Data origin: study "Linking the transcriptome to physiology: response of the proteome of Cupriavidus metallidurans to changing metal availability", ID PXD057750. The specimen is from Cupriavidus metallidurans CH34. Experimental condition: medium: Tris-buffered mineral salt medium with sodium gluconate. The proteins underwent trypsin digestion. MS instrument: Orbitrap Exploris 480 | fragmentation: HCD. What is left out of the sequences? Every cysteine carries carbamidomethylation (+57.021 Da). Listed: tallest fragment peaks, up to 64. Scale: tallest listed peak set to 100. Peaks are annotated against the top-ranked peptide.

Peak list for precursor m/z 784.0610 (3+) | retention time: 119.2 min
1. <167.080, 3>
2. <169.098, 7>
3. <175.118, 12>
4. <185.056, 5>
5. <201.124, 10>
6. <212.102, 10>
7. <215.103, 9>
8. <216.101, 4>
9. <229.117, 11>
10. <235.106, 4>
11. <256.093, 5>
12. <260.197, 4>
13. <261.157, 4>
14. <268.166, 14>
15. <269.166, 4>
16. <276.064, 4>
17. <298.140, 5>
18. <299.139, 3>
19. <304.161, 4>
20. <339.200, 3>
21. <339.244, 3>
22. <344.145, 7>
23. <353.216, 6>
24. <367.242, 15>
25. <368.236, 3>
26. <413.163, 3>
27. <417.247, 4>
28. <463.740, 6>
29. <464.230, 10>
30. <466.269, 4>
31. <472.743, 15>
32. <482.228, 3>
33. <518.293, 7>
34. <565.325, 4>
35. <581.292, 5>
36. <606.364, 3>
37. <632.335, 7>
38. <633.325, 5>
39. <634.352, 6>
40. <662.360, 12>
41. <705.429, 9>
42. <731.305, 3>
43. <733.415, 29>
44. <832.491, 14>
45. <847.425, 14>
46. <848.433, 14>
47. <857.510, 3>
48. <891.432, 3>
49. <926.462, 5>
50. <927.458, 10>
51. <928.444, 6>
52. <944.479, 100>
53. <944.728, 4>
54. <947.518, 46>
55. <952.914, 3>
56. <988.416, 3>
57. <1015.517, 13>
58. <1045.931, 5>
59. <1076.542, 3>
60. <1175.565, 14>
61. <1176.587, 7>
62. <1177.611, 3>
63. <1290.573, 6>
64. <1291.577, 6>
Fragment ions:
y1 175.118
y2 304.161
y3 417.247
y4 518.293
y5 632.335
y7 847.425
y8 944.479
y8²⁺ 472.743
y9 1015.517
y11 1290.573
b3 268.166
b9 832.491
b10 947.518
y8-H2O 926.462
y8-NH3 927.458
y8-H2O²⁺ 463.740
y8-NH3²⁺ 464.230
internal-PA 169.098
internal-DL-CO 201.124
internal-PN 212.102
internal-VD 215.103
internal-DL 229.117
internal-DC 276.064
internal-DLD 344.145
y7 13C 848.433
y11 13C 1291.577
Candidate: VPAVVN(-nh3)GLVDLDCAPNTNTLER
P(correct): 70%